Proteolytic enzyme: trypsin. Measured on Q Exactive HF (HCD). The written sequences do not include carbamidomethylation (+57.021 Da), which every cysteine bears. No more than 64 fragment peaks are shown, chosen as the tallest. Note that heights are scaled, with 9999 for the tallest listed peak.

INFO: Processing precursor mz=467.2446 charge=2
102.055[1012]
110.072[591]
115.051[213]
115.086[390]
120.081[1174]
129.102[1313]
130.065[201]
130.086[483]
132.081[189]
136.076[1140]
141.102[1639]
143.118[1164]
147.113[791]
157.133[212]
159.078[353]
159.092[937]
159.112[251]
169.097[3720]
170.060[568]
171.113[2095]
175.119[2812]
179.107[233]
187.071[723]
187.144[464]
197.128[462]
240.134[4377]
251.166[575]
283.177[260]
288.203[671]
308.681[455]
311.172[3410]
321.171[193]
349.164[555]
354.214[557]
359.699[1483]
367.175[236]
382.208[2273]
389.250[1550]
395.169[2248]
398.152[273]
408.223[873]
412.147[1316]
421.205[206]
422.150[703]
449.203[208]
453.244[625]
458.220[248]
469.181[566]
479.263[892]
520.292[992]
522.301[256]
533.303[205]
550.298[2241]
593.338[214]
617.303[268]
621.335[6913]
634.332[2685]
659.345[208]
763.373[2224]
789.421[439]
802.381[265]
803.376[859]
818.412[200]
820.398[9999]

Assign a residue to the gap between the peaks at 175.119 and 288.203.
The peaks are 113.084 apart, matching leucine or isoleucine (L/I) with residue mass 113.084.

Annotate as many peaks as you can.
175.119 y1+; 288.203 y2+; 389.250 y3+; 520.292 y4+; 634.332 y5+; 763.373 y6+; 820.398 y7+; 171.113 b2+; 617.303 y5-NH3+; 802.381 y7-H2O+; 803.376 y7-NH3+; 143.118 a2+; 102.055 Imm-E

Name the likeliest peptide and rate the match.
#1 IGENMTIR (confidence 0.99)

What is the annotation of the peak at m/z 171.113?
m/z 171.113 corresponds to b2+, i.e. the first 2 residues (IG), charge 1+.

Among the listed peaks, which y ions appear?
y1, y2, y3, y4, y5, y6 and y7.

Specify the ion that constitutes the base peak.
The peak at m/z 820.398 is the ion y7+, which here means the last 7 residues (GENMTIR), charge 1+.